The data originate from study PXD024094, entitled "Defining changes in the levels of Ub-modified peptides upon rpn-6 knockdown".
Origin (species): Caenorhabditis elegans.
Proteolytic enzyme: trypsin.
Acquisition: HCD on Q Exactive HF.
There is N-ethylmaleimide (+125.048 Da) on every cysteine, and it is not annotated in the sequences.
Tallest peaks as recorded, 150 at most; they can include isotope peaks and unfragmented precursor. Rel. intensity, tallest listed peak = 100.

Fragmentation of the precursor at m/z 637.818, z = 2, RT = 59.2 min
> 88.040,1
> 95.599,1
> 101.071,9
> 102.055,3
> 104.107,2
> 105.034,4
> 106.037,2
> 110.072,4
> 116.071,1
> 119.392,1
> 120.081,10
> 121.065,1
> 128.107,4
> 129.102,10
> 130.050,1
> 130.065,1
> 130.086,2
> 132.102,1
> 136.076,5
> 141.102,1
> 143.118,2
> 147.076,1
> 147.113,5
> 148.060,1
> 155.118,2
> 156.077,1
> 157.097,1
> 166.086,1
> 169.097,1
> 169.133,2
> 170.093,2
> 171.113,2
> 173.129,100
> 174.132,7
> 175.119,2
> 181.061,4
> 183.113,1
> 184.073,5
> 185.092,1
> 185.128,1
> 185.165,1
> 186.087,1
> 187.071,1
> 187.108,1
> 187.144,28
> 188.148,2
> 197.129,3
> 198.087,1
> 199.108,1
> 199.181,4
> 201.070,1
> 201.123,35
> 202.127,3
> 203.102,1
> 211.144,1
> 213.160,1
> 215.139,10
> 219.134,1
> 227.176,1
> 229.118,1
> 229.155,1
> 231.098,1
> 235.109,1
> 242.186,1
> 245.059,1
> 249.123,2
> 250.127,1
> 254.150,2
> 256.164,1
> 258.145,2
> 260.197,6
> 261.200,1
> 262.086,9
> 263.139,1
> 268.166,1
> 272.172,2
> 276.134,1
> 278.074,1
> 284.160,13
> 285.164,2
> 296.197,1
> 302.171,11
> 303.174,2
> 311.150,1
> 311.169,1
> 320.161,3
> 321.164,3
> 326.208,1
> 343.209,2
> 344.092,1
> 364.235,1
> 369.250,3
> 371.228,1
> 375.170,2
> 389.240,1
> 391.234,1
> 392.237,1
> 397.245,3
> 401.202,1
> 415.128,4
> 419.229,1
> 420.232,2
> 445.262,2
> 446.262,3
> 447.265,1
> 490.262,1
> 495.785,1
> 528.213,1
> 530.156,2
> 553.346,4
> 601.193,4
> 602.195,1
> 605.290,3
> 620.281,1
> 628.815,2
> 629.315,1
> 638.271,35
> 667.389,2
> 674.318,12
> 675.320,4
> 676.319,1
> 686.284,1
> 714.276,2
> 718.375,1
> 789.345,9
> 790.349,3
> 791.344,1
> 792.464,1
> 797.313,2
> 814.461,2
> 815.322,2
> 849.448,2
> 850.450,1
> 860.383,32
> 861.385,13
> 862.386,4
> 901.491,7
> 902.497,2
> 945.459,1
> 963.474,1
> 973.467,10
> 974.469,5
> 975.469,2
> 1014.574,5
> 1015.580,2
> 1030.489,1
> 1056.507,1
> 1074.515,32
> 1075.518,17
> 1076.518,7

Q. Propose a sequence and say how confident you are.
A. TVTIADCGELK [0.99]

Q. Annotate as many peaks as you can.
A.
88.040: Imm-D
102.055: Imm-E
129.102: y1-H2O
130.086: y1-NH3
147.113: y1
173.129: a2
174.132: a2 M+1
183.113: b2-H2O
185.128: IA internal
187.071: AD internal
187.144: TI-CO internal
188.148: TI-CO internal M+1
197.129: TI-H2O internal
201.123: b2
202.127: b2 M+1
215.139: TI internal
242.186: y2-H2O
260.197: y2
261.200: y2 M+1
284.160: b3-H2O
285.164: b3-H2O M+1
302.171: b3
303.174: b3 M+1
344.092: DC internal
371.228: y3-H2O
389.240: y3
397.245: b4-H2O
401.202: TIAD internal
415.128: ADC internal
446.262: y4
447.265: y4 M+1
528.213: IADC internal
530.156: DCGE internal
628.815: precursor-H2O(2+)
629.315: precursor-H2O(2+) M+1
674.318: y5
675.320: y5 M+1
676.319: y5 M+2
789.345: y6
790.349: y6 M+1
860.383: y7
861.385: y7 M+1
862.386: y7 M+2
973.467: y8
974.469: y8 M+1
975.469: y8 M+2
1056.507: y9-H2O
1074.515: y9
1075.518: y9 M+1
1076.518: y9 M+2

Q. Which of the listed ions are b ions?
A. b2 and b3.

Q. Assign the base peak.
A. m/z 173.129 represents a2, namely the first 2 residues (TV), charge 1+, minus CO.

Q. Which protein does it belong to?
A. Peptidyl-prolyl cis-trans isomerase 1 (cyn-1, P52009), residues 180 to 190.

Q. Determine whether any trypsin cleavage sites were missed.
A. Missed sites: 0.